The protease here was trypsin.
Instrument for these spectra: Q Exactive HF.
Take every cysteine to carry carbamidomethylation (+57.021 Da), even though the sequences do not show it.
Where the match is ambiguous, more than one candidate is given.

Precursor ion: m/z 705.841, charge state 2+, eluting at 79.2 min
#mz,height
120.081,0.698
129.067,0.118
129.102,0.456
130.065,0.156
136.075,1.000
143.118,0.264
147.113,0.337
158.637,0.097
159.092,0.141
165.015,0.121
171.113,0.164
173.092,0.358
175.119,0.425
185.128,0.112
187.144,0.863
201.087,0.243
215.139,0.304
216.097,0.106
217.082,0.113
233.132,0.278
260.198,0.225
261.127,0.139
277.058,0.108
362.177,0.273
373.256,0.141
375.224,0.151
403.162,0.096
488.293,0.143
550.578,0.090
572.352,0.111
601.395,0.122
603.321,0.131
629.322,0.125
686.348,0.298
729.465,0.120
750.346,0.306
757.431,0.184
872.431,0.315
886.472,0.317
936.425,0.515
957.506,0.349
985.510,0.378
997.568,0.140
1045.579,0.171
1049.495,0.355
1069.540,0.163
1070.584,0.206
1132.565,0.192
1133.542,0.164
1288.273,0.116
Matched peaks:
- 175.12: y1
- 373.26: y3
- 750.35: y6
- 936.43: y7
- 215.14: b2
- 362.18: b3
- 686.35: y6-CH4SO
- 872.43: y7-CH4SO
- 985.51: y8-CH4SO
- 187.14: a2
- 159.09: imm W
Putative peptide: TLM[Oxidation]LWM[Oxidation]DDVVR
Confidence: almost certain
Alternative assignments: none close
PTMs: oxidation on M3 and oxidation on M6
Calculated mass: 1409.6683 Da
Matched intensity: 32%
Bond coverage: 6 of 10
Observed mass: 1409.667 Da